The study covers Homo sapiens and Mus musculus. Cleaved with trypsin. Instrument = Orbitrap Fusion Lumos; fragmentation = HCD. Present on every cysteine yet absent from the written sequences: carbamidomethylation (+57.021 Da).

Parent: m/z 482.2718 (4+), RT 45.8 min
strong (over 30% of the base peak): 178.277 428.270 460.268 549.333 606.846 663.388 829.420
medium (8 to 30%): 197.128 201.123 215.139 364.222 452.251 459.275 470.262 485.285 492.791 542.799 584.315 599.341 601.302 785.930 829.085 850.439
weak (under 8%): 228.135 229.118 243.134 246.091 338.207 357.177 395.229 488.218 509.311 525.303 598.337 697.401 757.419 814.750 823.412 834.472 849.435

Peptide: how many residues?
The peptide has 16 residues.

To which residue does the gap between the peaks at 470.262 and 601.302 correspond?
The two peaks differ by 131.040; this matches methionine (M), residue mass 131.040.

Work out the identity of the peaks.
y9²⁺ at 606.846, y8²⁺ at 549.333, y10²⁺ at 663.388, y6²⁺ at 428.270, b8 at 829.420, y13²⁺ at 785.930, y7²⁺ at 492.791, b5-H2O at 452.251, a2 at 215.139, b5 at 470.262, internal-LD-CO at 201.123, b6 at 601.302, b4-H2O at 395.229, b3-H2O at 338.207, internal-LD at 229.118, y12²⁺ at 757.419, b2 at 243.134, internal-GGM at 246.091, internal-IGG at 228.135, y9-NH3²⁺ at 598.337

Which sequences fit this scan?
EIIGGMLDIEPRLWRK (probable, 85%) / EIIGGMLDLEPRLWRK (outside chance, 10%)

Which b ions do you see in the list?
b2, b5, b6 and b8.

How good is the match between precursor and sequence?
m/z calculated: 482.2712. Resulting error: +1.2 ppm.